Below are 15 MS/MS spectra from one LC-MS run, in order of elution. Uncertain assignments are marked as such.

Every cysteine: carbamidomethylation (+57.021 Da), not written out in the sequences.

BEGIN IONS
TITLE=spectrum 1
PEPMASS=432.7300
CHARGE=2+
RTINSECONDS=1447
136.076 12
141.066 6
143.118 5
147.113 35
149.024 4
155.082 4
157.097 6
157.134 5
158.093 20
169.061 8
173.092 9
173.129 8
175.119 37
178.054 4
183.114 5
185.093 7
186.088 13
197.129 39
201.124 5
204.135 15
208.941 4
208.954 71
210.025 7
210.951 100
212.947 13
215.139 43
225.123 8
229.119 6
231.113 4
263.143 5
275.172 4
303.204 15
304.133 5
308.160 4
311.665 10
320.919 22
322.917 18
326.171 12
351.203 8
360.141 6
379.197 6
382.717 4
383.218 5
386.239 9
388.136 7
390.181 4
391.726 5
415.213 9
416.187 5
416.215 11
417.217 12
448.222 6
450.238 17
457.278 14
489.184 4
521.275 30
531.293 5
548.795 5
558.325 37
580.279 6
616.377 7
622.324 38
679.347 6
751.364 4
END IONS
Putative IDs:
- ELTAM(+15.99)GVK, 0.98
Matched intensity: 31%
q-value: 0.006
Protein match: ATP synthase gamma chain, chloroplastic (ATPC, P12113)
Protein's organism: Chlamydomonas reinhardtii
Marked peaks: 147.11 is y1; 215.14 is a2; 225.12 is b2-18; 303.20 is y3; 304.13 is int(M(+15.99)GV); 311.67 is y6^2; 326.17 is b3-18; 386.24 is y4-64; 450.24 is y4; 457.28 is y5-64; 521.28 is y5; 558.33 is y6-64; 622.32 is y6

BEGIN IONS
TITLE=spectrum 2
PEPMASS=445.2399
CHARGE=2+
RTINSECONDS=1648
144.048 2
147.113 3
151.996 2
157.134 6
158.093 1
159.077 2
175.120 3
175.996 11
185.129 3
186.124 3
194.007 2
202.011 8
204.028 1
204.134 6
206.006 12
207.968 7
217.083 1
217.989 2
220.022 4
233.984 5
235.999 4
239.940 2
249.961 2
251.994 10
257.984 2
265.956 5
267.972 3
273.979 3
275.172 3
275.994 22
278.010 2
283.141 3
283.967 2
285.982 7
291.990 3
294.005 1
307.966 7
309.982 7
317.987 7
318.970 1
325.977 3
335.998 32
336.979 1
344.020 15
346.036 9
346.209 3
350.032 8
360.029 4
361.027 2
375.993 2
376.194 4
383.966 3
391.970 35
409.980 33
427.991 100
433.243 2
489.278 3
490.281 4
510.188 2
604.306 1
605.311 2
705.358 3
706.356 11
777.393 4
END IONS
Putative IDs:
- LATDLSGGR, 0.90
Matched intensity: 5%
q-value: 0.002
Protein match: Thioredoxin domain-containing protein (CHLRE_13g586050v5, A0A2K3D0R0)
Protein's organism: Chlamydomonas reinhardtii
Marked peaks: 157.13 is a2; 158.09 is y1-17; 175.12 is y1; 185.13 is b2; 376.19 is y4; 489.28 is y5; 604.31 is y6; 705.36 is y7

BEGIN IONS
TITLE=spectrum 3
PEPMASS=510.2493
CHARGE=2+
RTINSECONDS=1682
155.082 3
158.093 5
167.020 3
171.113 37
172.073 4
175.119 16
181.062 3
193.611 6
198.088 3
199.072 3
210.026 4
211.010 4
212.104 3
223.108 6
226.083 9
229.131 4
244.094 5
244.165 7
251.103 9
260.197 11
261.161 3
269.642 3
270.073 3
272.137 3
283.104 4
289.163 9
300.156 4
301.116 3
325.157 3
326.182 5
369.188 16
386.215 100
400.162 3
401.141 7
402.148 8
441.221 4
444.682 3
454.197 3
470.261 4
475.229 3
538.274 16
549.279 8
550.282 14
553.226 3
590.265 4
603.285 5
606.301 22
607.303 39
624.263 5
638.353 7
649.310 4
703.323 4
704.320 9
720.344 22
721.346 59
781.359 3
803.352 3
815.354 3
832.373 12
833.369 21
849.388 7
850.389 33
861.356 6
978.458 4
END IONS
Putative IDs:
- GLENGYPGGR, 0.99
Matched intensity: 44%
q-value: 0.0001
Marked peaks: 155.08 is int(PG); 158.09 is y1-17; 171.11 is b2; 172.07 is int(NG); 175.12 is y1; 212.10 is int(PGG); 226.08 is int(EN-18); 244.09 is int(EN); 272.14 is y3-17; 283.10 is int(ENG-18); 289.16 is y3; 300.16 is b3; 301.12 is int(ENG); 369.19 is y4-17; 386.22 is y4; 454.20 is b5-17; 549.28 is y5; 606.30 is y6; 703.32 is y7-17; 720.34 is y7; 849.39 is y8

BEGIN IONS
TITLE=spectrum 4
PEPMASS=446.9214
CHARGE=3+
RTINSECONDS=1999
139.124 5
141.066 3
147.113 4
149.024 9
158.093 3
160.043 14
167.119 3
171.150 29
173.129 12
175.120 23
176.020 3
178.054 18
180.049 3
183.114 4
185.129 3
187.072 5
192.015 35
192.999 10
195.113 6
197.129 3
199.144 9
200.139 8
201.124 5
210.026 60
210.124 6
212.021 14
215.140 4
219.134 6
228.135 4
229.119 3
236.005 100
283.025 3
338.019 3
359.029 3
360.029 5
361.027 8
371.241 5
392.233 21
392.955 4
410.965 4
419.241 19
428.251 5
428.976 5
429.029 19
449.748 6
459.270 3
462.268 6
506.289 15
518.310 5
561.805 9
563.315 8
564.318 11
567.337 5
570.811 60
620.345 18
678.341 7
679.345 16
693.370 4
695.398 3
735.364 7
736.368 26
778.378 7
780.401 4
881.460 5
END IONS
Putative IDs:
- VVELDAQGRPVR, 0.99
Matched intensity: 28%
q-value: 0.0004
Protein match: Uncharacterized protein (CHLRE_16g648950v5, A0A2K3CSR5)
Protein's organism: Chlamydomonas reinhardtii
Marked peaks: 158.09 is y1-17; 171.15 is a2; 175.12 is y1; 199.14 is b2; 371.24 is y3; 392.23 is y7^2; 449.75 is y8^2; 506.29 is y9^2; 561.81 is y10-18^2; 567.34 is y5-17; 570.81 is y10^2; 620.35 is y11^2; 695.40 is y6-17; 881.46 is y8-17

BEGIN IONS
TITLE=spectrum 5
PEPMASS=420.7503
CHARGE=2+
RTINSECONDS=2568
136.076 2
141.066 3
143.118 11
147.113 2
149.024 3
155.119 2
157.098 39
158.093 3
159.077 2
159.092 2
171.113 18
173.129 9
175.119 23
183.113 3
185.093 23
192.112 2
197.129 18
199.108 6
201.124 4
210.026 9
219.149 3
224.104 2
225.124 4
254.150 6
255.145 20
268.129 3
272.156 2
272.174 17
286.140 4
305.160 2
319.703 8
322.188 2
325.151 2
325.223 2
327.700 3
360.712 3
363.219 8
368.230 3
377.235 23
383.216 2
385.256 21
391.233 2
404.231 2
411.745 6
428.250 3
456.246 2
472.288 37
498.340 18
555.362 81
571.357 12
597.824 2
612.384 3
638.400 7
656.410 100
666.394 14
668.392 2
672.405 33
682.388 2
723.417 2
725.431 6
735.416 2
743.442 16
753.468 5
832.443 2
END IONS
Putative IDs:
- SPTGLLPR, 0.99
Matched intensity: 66%
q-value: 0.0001
Marked peaks: 141.07 is int(TG-18); 143.12 is int(GL-28); 157.10 is a2; 158.09 is y1-17; 159.08 is int(TG); 171.11 is int(GL); 175.12 is y1; 185.09 is b2; 199.11 is int(PT); 255.15 is y2-17; 268.13 is b3-18; 272.17 is y2; 286.14 is b3; 319.70 is y6-18^2; 325.15 is b4-18; 368.23 is y3-17; 377.24 is y7^2; 385.26 is y3; 411.75 is parent-18^2; 428.25 is a5; 456.25 is b5; 498.34 is y4; 555.36 is y5; 638.40 is y6-18; 656.41 is y6; 753.47 is y7

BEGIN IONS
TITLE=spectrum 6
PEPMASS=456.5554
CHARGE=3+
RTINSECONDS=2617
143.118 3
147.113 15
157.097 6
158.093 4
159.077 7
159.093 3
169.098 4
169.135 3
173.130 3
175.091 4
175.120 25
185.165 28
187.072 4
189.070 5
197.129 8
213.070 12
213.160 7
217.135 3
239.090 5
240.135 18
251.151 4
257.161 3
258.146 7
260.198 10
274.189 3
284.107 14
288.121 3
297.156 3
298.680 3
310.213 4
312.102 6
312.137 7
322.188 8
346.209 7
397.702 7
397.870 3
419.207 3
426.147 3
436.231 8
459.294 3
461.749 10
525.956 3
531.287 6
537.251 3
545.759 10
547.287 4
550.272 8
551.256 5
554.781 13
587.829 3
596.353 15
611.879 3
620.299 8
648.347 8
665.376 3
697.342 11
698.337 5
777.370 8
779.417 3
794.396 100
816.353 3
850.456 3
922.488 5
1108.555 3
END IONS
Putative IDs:
- GAMGEKPFNNFR, 0.99
Matched intensity: 51%
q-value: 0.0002
Protein match: Uncharacterized protein (CHLRE_05g242400v5, A8I547)
Protein's organism: Chlamydomonas reinhardtii
Marked peaks: 158.09 is y1-17; 159.08 is int(GE-28); 175.12 is y1; 187.07 is int(GE); 189.07 is int(MG); 240.14 is int(EK-18); 258.15 is int(EK); 322.19 is y2; 397.70 is y6^2; 419.21 is y3-17; 436.23 is y3; 461.75 is y7^2; 550.27 is y4; 554.78 is y9^2; 620.30 is y10^2; 697.34 is y5; 777.37 is y6-17; 794.40 is y6; 922.49 is y7; 1108.56 is y9

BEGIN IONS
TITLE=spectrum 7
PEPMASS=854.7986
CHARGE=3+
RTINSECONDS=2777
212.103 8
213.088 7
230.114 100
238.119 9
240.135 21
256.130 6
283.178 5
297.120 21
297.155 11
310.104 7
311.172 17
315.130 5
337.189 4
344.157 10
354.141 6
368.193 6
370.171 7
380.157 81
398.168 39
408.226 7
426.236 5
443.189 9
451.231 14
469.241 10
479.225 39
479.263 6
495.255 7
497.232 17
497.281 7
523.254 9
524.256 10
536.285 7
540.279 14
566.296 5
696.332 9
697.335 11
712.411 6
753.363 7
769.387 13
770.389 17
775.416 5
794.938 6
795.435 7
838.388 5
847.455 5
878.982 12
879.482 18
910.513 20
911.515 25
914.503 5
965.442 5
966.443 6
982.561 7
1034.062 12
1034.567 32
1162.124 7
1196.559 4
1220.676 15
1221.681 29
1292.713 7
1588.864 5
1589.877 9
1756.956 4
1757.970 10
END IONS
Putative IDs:
- VAAPSAPAAAPAPAQAPAAAPTPARPGSK, 0.60
Marked peaks: 408.23 is b5-18; 426.24 is b5; 479.26 is b6-18; 712.41 is y7; 910.51 is y9; 1220.68 is y13

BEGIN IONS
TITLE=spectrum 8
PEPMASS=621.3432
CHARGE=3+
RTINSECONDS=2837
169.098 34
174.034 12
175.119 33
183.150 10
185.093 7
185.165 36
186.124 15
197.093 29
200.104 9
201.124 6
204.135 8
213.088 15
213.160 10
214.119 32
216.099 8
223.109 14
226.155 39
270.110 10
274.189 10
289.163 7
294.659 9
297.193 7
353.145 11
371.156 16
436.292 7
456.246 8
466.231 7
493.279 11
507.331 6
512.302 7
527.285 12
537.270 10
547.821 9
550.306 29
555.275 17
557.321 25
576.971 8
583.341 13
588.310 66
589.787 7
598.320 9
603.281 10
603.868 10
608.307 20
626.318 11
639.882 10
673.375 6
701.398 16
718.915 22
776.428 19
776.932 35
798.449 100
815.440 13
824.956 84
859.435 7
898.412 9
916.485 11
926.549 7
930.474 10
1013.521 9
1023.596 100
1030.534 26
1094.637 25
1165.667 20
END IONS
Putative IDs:
- VNPDGTLAAPKPIPTNTR, 0.99
Matched intensity: 69%
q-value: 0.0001
Marked peaks: 169.10 is int(AP); 175.12 is y1; 185.09 is int(PD-28); 186.12 is a2; 197.09 is b2-17; 213.09 is int(PD); 214.12 is b2; 216.10 is int(TN); 226.16 is int(PK); 270.11 is int(PDG); 294.66 is y5^2; 297.19 is int(APK); 371.16 is int(PDGT); 436.29 is int(PKPI); 512.30 is y9^2; 547.82 is y10^2; 550.31 is y16^3; 555.28 is int(PDGTLA); 583.34 is y11^2; 588.31 is y5; 639.88 is y12^2; 701.40 is y6; 718.92 is y14^2; 776.43 is y15^2; 776.93 is y15^2+i; 798.45 is y7; 824.96 is y16^2; 926.55 is y8; 1023.60 is y9; 1094.64 is y10; 1165.67 is y11

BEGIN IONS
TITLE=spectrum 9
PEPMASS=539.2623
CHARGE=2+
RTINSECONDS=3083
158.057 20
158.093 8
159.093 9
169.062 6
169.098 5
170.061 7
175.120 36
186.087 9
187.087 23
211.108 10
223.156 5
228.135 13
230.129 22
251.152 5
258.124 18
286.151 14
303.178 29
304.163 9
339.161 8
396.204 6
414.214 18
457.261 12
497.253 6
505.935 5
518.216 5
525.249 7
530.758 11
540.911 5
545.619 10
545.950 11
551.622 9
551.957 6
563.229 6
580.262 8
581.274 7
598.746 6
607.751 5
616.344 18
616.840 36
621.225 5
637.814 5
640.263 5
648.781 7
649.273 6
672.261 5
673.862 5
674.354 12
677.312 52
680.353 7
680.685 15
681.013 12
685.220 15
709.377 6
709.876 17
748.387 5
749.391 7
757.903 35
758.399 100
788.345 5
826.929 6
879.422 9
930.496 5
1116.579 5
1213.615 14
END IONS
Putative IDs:
- QAMMDALAAR, 0.60
Marked peaks: 158.09 is y1-17; 175.12 is y1; 530.76 is parent-17^2; 616.34 is y6

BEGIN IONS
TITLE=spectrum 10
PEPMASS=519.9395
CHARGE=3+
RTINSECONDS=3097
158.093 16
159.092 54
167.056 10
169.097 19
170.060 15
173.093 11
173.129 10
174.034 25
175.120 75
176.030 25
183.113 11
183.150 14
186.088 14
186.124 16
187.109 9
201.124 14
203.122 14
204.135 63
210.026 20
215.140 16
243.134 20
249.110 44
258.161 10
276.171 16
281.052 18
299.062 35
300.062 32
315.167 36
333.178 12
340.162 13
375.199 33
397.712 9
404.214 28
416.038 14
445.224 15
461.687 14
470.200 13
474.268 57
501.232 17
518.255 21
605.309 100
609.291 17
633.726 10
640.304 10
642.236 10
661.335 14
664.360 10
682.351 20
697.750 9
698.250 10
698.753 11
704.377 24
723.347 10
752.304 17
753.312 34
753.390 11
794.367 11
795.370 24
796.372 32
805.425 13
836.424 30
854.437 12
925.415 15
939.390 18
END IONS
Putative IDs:
- IPGGQTGAATVMVAER, 0.90
Matched intensity: 30%
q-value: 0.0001
Protein match: Fatty acid photodecarboxylase, chloroplastic (FAP, A8JHB7)
Protein's organism: Chlamydomonas reinhardtii
Marked peaks: 158.09 is y1-17; 175.12 is y1; 183.15 is a2; 340.16 is int(PGGQ); 375.20 is y3; 474.27 is y4; 605.31 is y5; 682.35 is b8; 704.38 is y6; 753.39 is b9; 805.43 is y7; 836.42 is b10-18; 854.44 is b10

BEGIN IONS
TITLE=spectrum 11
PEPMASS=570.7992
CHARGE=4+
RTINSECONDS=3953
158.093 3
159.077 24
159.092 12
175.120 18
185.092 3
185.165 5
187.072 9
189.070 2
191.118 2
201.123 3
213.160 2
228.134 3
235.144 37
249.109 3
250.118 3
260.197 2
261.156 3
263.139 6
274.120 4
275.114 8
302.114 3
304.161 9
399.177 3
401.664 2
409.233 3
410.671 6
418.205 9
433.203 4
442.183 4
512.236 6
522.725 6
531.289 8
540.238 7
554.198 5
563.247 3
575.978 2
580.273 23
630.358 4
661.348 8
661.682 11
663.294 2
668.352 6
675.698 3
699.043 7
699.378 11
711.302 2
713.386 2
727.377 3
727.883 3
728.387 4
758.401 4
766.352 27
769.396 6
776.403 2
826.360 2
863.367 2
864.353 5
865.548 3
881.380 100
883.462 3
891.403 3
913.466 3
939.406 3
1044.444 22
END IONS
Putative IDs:
- DALGNDIKAGEWLKTHLAGDR, 0.90
Matched intensity: 20%
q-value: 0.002
Protein match: Cytochrome b6-f complex iron-sulfur subunit, chloroplastic (petC, P49728)
Protein's organism: Chlamydomonas reinhardtii
Marked peaks: 158.09 is y1-17; 159.08 is a2; 159.09 is imm W; 175.12 is y1; 187.07 is b2; 418.21 is y4; 531.29 is y5; 668.35 is y6; 727.38 is y13^2; 727.88 is y13^2+i; 728.39 is y13^2+2i; 769.40 is y7

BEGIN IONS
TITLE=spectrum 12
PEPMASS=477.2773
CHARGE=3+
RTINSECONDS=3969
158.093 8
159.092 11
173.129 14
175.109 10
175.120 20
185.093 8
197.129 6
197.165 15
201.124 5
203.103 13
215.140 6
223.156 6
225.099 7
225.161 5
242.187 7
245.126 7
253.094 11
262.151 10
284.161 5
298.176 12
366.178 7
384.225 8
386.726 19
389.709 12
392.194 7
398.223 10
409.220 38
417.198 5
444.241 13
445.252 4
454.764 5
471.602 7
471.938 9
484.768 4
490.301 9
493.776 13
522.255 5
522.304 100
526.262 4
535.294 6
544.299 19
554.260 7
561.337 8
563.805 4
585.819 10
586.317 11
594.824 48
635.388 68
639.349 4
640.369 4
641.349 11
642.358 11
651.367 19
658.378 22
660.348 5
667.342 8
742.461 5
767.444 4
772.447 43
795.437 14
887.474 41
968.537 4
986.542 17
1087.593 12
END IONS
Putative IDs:
- KLTTVDHLLFSR, 0.99
Matched intensity: 86%
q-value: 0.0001
Protein match: Phytoene dehydrogenase (PDS, Q6J213)
Protein's organism: Chlamydomonas reinhardtii
Marked peaks: 158.09 is y1-17; 173.13 is int(TV-28); 175.11 is int(TT-28); 175.12 is y1; 185.09 is int(TT-18); 197.13 is int(LT-18); 201.12 is int(TV); 203.10 is int(TT); 215.14 is int(LT); 225.10 is int(DH-28); 225.16 is b2-17; 242.19 is b2; 245.13 is y2-17; 253.09 is int(DH); 262.15 is y2; 366.18 is int(DHL); 386.73 is y6^2; 389.71 is b7-17^2; 392.19 is y3-17; 398.22 is b7^2; 409.22 is y3; 417.20 is int(TTVD); 444.24 is y7^2; 454.76 is b8^2; 471.60 is parent-17^3; 471.94 is parent-17^3+i; 484.77 is y8-18^2; 493.78 is y8^2; 522.30 is y4; 535.29 is y9-18^2; 544.30 is y9^2; 585.82 is y10-18^2; 586.32 is y10-18^2+i; 594.82 is y10^2; 635.39 is y5; 640.37 is b6-18; 641.35 is b6-17; 642.36 is y11-18^2; 651.37 is y11^2; 658.38 is b6; 767.44 is a7; 772.45 is y6; 795.44 is b7; 887.47 is y7; 968.54 is y8-18; 986.54 is y8; 1087.59 is y9

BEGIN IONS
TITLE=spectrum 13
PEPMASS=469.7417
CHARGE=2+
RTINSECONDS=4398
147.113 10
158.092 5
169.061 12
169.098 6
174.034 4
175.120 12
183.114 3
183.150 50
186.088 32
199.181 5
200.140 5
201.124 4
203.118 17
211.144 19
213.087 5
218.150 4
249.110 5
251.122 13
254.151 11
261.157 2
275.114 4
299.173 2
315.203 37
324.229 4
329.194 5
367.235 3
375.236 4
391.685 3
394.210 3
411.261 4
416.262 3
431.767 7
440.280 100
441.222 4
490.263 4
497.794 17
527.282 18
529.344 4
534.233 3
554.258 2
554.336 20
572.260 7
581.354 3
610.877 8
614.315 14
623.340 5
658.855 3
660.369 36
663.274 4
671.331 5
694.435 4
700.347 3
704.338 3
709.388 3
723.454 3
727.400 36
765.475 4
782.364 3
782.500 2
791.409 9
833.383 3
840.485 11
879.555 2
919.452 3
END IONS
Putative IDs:
- FMGIDLSR, 0.90
Matched intensity: 13%
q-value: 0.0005
Protein match: P-type Ca(2+) transporter (CHLRE_05g242350v5, A0A2K3DSH1)
Protein's organism: Chlamydomonas reinhardtii
Marked peaks: 158.09 is y1-17; 175.12 is y1; 251.12 is a2; 375.24 is y3; 490.26 is y4; 660.37 is y6; 791.41 is y7

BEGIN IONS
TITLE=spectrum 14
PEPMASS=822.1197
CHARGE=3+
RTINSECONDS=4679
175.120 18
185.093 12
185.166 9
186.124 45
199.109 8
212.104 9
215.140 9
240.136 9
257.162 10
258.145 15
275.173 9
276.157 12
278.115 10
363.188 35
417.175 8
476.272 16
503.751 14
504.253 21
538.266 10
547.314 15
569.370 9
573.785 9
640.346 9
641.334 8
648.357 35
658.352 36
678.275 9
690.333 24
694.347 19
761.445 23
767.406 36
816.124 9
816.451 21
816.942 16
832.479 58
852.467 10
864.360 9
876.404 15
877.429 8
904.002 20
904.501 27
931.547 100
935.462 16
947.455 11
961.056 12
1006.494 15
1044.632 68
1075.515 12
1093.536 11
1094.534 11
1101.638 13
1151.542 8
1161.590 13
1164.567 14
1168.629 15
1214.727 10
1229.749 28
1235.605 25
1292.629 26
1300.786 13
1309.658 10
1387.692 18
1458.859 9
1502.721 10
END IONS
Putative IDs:
- KSNNTIYNASAAGKIVAITALSEK, 0.99
Matched intensity: 75%
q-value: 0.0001
Protein match: Cytochrome f (petA, P23577)
Protein's organism: Chlamydomonas reinhardtii
Marked peaks: 186.12 is int(GK); 199.11 is b2-17; 215.14 is int(TI); 257.16 is int(AGK); 258.15 is y2-18; 276.16 is y2; 278.12 is int(YN); 363.19 is y3; 417.18 is int(SNNT); 476.27 is y4; 503.75 is b9^2; 538.27 is b10-18^2; 547.31 is y5; 573.79 is b11-18^2; 640.35 is b6-18; 648.36 is y6; 658.35 is b6; 761.45 is y7; 767.41 is b15^2; 816.12 is parent-18^3; 816.45 is parent-17^3; 816.94 is b16^2; 832.48 is y8; 852.47 is b17^2; 904.00 is y18^2; 904.50 is y18^2+i; 931.55 is y9; 935.46 is b8; 1006.49 is b9; 1044.63 is y10; 1075.52 is b10-18; 1093.54 is b10; 1094.53 is b10+i; 1164.57 is b11; 1168.63 is y23^2; 1229.75 is y12; 1235.61 is b12; 1292.63 is b13; 1300.79 is y13; 1458.86 is y15
Apparently also in the isolation window: SPYSDAGWVDPEEQDAWSGLKK (3+, m/z 822.38): 185.09 is b2; 678.28 is b7; 864.36 is b8; 1161.59 is y10; 1387.69 is y12; 1502.72 is y13

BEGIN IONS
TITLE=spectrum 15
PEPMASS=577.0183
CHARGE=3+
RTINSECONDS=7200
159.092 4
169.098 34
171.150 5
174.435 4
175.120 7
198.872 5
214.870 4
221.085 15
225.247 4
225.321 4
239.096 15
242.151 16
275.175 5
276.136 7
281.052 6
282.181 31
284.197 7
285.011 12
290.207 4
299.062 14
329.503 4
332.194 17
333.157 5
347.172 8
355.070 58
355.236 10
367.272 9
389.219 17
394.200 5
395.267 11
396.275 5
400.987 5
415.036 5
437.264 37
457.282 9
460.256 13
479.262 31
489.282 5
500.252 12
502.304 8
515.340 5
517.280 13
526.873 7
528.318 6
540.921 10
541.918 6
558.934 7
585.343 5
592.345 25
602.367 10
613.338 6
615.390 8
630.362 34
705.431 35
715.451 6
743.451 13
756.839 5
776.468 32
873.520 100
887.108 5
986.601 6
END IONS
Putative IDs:
- IQFAIGLLPAIIFGQK, 0.98
Matched intensity: 63%
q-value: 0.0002
Protein match: Phytoene dehydrogenase (PDS, Q6J213)
Protein's organism: Chlamydomonas reinhardtii
Marked peaks: 169.10 is int(PA); 242.15 is b2; 275.18 is y2; 276.14 is int(QF); 282.18 is int(LPA); 284.20 is int(IGL); 332.19 is y3; 333.16 is int(FGQ); 347.17 is int(QFA); 355.24 is int(AIGL); 389.22 is b3; 395.27 is int(LLPA); 437.26 is y8^2; 460.26 is b4; 479.26 is y4; 592.35 is y5; 602.37 is a6; 613.34 is b6-17; 630.36 is b6; 705.43 is y6; 715.45 is a7; 743.45 is b7; 776.47 is y7; 873.52 is y8; 986.60 is y9

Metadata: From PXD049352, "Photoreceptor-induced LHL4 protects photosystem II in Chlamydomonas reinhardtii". The biological source of the sample is Chlamydomonas reinhardtii. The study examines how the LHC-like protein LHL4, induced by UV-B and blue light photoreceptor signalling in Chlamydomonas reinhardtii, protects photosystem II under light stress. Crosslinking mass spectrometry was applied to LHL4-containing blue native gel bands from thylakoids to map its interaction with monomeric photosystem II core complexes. Mildly lysed cells crosslinked with DMTMM, thylakoids purified and separated by BN-PAGE; LHL4 bands excised, re-crosslinked, in-gel digested; 180 min LC gradient, Orbitrap Exploris 480, stepped HCD, charge 3-8. The protease used was trypsin. Instrument = Orbitrap Exploris 480.